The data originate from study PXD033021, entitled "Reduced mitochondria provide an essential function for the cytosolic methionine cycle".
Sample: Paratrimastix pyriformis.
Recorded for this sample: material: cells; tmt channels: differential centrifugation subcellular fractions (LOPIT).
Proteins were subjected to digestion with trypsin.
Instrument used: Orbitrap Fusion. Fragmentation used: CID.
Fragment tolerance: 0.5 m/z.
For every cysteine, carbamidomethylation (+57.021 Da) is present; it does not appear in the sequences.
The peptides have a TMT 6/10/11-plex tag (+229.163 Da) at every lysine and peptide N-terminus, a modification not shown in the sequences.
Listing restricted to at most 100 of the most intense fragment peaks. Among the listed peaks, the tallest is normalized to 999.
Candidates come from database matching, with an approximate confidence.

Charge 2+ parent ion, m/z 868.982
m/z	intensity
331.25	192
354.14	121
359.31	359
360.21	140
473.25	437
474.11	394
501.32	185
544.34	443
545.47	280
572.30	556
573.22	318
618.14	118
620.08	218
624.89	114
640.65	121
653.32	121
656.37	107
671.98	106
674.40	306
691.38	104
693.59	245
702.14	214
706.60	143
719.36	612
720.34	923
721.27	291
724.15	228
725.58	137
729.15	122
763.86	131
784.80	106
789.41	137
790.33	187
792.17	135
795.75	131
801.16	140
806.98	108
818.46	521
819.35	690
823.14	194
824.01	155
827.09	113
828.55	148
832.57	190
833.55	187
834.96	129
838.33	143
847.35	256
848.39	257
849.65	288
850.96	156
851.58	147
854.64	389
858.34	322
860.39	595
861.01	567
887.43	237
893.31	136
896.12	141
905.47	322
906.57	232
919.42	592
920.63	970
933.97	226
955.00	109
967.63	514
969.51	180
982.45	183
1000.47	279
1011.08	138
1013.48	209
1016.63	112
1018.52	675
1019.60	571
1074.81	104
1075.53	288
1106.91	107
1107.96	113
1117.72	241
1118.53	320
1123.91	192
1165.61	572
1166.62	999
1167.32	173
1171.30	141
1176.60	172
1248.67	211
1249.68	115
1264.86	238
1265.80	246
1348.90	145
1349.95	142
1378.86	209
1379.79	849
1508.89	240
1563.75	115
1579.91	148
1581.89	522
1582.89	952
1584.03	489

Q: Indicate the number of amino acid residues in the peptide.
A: The peptide is 13 residues long.

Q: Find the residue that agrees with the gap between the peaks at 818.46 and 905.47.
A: Peak-to-peak difference 87.01; matches serine (S), residue mass 87.03.

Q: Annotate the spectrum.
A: {"y7": 832.57, "y8": 919.42, "y9": 1018.52, "y10": 1165.61, "y12": 1378.86, "b1": 359.31, "b2": 473.25, "b3": 572.30, "b5": 818.46, "b6": 905.47, "b8": 1117.72, "b6-H2O": 887.43, "a1": 331.25, "a3": 544.34, "a4": 691.38, "y6 or b4": 719.36, "b7-H2O or y9-H2O": 1000.47, "b6 13C": 906.57}

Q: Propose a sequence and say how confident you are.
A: ENVFVSIVCALTR - almost certain, 99%

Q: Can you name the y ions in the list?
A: y7, y8, y9, y10 and y12.